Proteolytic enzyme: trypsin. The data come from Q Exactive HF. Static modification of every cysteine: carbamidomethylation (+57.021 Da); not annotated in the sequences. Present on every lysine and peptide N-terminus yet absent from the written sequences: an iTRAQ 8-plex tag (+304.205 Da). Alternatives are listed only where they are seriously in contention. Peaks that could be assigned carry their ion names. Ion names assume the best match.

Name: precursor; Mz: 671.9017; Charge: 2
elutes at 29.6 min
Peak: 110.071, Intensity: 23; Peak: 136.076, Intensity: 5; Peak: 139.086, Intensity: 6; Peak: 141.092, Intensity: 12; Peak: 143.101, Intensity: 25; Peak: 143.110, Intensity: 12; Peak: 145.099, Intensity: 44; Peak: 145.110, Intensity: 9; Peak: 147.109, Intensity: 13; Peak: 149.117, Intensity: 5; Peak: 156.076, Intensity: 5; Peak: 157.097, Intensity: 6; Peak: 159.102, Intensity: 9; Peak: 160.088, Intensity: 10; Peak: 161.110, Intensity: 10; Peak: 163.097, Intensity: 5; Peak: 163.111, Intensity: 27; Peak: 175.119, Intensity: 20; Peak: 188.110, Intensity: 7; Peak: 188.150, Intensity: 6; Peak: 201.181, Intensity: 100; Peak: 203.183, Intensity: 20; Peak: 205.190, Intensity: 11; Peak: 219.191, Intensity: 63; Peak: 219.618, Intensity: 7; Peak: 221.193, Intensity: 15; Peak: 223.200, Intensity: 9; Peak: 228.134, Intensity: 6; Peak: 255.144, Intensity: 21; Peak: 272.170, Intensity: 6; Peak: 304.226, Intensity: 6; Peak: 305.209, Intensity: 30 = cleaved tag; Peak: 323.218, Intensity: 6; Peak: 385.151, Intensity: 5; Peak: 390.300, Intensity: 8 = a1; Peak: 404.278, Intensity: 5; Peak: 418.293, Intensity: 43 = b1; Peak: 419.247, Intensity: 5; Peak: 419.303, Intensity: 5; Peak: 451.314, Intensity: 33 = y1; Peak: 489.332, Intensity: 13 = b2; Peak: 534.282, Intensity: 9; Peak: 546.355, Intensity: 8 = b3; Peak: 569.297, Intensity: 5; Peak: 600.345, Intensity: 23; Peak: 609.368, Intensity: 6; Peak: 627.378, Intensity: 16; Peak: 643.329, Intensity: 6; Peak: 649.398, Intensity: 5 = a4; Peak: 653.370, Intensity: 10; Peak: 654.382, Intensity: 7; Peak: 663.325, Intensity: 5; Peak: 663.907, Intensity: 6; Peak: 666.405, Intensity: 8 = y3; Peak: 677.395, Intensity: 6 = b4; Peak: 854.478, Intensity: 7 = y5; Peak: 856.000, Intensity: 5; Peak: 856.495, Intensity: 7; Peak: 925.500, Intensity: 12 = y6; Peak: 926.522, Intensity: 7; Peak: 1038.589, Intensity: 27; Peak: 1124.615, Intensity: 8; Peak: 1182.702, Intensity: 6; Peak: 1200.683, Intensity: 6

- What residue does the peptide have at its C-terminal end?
  Lysine, i.e. K.

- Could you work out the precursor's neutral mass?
  1341.789 Da, i.e. (m/z − 1.00728) × 2.

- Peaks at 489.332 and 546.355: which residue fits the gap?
  The observed gap, 57.023, agrees with the residue mass of glycine (G), 57.021.

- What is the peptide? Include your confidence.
  LAGMSQK, very high